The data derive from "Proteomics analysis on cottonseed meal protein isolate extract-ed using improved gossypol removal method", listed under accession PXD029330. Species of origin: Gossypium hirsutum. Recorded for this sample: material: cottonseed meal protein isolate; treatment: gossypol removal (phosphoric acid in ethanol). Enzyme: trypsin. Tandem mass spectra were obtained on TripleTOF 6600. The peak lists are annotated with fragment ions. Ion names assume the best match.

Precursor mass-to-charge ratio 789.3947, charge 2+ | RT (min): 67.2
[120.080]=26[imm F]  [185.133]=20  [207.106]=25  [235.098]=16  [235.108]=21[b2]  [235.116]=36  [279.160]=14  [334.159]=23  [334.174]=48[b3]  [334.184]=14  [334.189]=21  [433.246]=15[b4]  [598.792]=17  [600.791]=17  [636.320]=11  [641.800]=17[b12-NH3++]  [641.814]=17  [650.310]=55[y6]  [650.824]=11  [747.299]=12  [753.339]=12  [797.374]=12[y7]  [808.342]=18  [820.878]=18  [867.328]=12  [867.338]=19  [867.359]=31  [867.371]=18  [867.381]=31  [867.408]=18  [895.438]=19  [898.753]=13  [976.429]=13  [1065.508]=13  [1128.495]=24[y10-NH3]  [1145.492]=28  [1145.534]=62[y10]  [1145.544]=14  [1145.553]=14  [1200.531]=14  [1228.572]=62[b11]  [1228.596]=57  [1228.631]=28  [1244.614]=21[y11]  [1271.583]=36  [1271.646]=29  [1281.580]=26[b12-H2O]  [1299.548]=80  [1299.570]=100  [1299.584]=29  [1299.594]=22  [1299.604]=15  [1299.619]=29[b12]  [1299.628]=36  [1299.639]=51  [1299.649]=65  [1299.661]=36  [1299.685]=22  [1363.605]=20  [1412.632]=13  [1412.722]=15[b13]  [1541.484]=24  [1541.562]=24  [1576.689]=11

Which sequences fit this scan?
SFVVPNHFDANAIF, 99%